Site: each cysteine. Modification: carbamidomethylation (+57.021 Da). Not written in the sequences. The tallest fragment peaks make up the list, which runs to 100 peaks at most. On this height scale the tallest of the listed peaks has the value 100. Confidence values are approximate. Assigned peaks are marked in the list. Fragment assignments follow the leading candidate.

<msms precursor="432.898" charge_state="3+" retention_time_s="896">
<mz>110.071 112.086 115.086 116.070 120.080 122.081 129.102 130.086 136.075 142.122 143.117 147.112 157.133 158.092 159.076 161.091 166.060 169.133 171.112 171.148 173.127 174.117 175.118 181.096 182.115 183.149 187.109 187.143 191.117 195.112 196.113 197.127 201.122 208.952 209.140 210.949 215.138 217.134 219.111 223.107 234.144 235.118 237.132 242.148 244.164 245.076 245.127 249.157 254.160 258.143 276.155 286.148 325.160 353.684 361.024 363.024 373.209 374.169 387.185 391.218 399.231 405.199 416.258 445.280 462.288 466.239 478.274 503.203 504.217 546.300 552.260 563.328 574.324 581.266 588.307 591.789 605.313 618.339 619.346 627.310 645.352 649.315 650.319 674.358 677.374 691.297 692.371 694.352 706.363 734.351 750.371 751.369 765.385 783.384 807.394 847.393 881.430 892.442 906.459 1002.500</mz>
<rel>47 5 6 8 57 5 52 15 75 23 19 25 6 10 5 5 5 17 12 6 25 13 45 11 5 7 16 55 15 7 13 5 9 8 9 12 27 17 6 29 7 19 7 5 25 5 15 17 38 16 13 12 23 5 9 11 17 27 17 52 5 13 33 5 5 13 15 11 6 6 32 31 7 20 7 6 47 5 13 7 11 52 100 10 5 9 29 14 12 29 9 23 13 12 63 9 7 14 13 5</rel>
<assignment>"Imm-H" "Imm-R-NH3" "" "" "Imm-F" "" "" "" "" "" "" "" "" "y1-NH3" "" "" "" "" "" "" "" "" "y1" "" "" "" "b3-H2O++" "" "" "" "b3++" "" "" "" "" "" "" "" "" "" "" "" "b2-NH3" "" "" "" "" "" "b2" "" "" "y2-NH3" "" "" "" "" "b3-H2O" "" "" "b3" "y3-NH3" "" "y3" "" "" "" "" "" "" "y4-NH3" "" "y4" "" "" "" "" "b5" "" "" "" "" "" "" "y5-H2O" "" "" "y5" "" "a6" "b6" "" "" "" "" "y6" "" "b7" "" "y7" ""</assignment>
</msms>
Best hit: RPHVDEFLQR
Match probability: 0.99
Other contenders: nothing close
Share of listed intensity explained: 34%
Neutral mass: 1295.672 Da
Residues whose order the peaks leave open: R1-P2, L8-Q9
Another precursor seems to contribute: VAIDAGYR, charge 2, m/z 432.73; its peaks: b2 171.112, y4 466.239, y5 581.266, y6 694.352, y7 765.385

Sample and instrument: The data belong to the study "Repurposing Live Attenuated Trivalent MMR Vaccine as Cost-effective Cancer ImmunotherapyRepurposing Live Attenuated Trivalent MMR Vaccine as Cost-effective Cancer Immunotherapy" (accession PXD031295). Source species: Mus musculus. Recorded for this sample: strain: Hepa 1-6 syngeneic tumor; material: tumor tissue, formalin-fixed paraffin-embedded. The protein sample was treated with trypsin for digestion. Note that the instrument was Orbitrap Exploris 480.